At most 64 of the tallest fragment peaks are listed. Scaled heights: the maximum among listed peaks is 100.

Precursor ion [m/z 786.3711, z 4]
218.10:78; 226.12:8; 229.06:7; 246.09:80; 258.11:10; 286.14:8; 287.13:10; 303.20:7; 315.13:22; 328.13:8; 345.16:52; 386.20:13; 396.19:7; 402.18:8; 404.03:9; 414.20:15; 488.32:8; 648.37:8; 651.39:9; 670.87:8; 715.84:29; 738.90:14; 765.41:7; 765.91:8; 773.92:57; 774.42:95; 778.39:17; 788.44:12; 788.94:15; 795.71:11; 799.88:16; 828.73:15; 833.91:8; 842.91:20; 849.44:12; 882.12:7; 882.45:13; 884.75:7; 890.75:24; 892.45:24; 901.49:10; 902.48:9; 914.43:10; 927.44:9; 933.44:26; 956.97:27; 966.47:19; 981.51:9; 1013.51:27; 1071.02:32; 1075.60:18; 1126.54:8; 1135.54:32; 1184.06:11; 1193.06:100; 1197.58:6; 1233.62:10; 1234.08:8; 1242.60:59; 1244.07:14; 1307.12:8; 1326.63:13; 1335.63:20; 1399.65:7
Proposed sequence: NMVGAGEVDEDLEVETKEEC[Carbamidomethyl]EKYGKVGK [99%]
Source protein: Splicing factor 45 (Rbm17, Q8JZX4)
Position in protein: 315-342
Taxon: Mus musculus
Neutral mass: 3141.455 Da
Order not shown by the fragments: N1-M2, T16-K17, E19-K22, G24-K25, V26-K28
Identified fragments: 303.20 [y3+], 488.32 [y5+], 651.39 [y6+], 1197.58 [y10+], 1326.63 [y11+], 778.39 [y13++], 842.91 [y14++], 892.45 [y15++], 956.97 [y16++], 1013.51 [y17++], 1071.02 [y18++], 1135.54 [y19++], 1193.06 [y20++], 795.71 [y20+++], 1242.60 [y21++], 828.73 [y21+++], 1307.12 [y22++], 1335.63 [y23++], 890.75 [y23+++], 914.43 [y24+++], 1399.65 [y25++], 933.44 [y25+++], 966.47 [y26+++], 246.09 [b2+], 345.16 [b3+], 402.18 [b4+], 833.91 [y14-H2O++], 1126.54 [y19-H2O++], 1184.06 [y20-H2O++], 1234.08 [y21-NH3++], 229.06 [b2-NH3+], 328.13 [b3-NH3+], 218.10 [a2+], 258.11 [int AGE], 286.14 [int GEV], 315.13 [int GAGE]

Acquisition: Taxonomy: Mus musculus. Recorded for this sample: strain: E14TG2a embryonic stem cells; material: nuclear extract; genotype: 3xHA-E2F6 expressing; treatment: anti-HA immunoprecipitation. MS used: Q Exactive Plus.